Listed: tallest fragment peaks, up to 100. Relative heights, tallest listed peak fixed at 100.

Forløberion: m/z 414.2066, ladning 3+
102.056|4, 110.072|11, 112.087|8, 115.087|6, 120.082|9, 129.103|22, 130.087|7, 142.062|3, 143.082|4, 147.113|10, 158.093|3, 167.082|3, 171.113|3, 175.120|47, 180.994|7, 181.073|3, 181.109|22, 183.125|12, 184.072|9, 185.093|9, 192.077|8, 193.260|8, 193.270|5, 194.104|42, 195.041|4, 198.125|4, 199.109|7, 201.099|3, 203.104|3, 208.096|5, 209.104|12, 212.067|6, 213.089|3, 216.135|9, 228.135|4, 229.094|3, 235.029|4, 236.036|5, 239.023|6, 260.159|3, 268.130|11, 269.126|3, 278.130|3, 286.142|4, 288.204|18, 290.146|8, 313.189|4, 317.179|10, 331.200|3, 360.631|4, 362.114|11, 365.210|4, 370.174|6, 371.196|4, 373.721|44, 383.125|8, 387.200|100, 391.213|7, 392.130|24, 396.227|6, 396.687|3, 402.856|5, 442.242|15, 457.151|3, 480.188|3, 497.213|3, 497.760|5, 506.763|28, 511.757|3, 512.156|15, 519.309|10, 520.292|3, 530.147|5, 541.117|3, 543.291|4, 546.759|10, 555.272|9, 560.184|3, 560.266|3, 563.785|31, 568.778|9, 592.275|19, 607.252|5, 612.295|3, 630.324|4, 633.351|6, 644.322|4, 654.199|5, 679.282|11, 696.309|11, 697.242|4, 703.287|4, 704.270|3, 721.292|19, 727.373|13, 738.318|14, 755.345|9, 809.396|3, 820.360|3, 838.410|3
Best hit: NNQ(+0.98)RPSGVPDR, 99%
Chemical formula: C49H81N19O19; Backbone bonds with an ion: 10 of 10; Order taken from the database: none
Peak assignments: 112.087 is R-17 immonium; 158.093 is y1-17; 175.120 is y1; 194.104 is y3(2+); 201.099 is a2; 212.067 is b2-17; 229.094 is b2; 290.146 is y2; 370.174 is y3-17; 387.200 is y3; 442.242 is y8(2+); 497.213 is b4-17; 497.760 is y9-18(2+); 506.763 is y9(2+); 543.291 is y5; 555.272 is y10-17(2+); 563.785 is y10(2+); 630.324 is y6; 727.373 is y7; 738.318 is b7-17; 755.345 is b7

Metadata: The sample under study is from Homo sapiens. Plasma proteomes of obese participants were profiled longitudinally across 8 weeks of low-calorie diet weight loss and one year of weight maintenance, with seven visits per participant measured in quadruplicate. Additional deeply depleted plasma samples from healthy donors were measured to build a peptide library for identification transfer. Sample conditions: material: blood plasma; clinical group: obesity; extract: undepleted plasma digest. Fragmentation method: HCD.